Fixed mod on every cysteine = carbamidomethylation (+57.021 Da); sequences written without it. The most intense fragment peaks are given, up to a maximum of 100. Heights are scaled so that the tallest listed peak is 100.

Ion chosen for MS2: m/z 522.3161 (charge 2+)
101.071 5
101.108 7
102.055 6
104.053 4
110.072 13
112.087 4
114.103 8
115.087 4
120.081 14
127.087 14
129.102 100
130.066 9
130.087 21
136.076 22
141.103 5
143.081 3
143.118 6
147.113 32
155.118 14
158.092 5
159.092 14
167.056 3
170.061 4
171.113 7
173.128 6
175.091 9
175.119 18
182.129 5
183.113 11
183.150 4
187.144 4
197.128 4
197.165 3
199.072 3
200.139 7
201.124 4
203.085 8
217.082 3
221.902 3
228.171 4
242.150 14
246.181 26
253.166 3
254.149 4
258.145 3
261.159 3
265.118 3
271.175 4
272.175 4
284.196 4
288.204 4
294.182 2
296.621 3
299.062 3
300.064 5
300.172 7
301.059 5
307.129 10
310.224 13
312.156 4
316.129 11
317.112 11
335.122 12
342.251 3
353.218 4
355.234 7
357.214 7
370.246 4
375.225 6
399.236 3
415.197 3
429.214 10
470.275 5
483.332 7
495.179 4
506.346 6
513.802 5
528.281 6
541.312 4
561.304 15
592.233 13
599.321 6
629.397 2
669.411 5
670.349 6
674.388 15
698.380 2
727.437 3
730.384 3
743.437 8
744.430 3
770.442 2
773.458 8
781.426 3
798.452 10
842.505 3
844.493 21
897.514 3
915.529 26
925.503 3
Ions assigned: {"y1 +K": 147.113, "y2 +V": 246.181, "y3 +E": 375.225, "y4 +W": 561.304, "y5 +L": 674.388, "y6 +V": 773.458, "y7 +A": 844.493, "y8 +A": 915.529, "b2 +KA": 200.139, "b3 +A": 271.175, "b4 +V": 370.246, "b5 +L": 483.332, "b6 +W": 669.411, "b7 +E": 798.452, "b8 +V": 897.514, "y1-H2O": 129.102, "y1-NH3": 130.087, "y2-H2O": 228.171, "y3-H2O": 357.214, "b2-H2O": 182.129, "b2-NH3": 183.113, "b3-H2O": 253.166, "b3-NH3": 254.149, "b4-NH3": 353.218, "b7-NH3": 781.426, "a1": 101.108, "a4": 342.251, "precursor-NH3^2": 513.802, "internal-AAV": 242.150, "internal-AVL": 284.196, "internal-AAVL": 355.234, "internal-WEV": 415.197, "internal-LWE": 429.214, "internal-AVLW": 470.275, "internal-VLWE": 528.281, "immonium E": 102.055, "immonium W": 159.092}
Proposed peptides:
- KAAVLWEVK - 0.99
Modified residues: none | Intensity explained: 53% | Protein: All-trans-retinol dehydrogenase [NAD(+)] ADH1B (ADH1B, P00325) | Residues: 11-19 | Precursor neutral mass: 1042.618 Da | Order not fixed by the main ion series: none

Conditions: Source organism: Homo sapiens. Sample details: material: liver tissue; method: LC-MS/MS, Q Exactive HF. Fragmentation technique: HCD.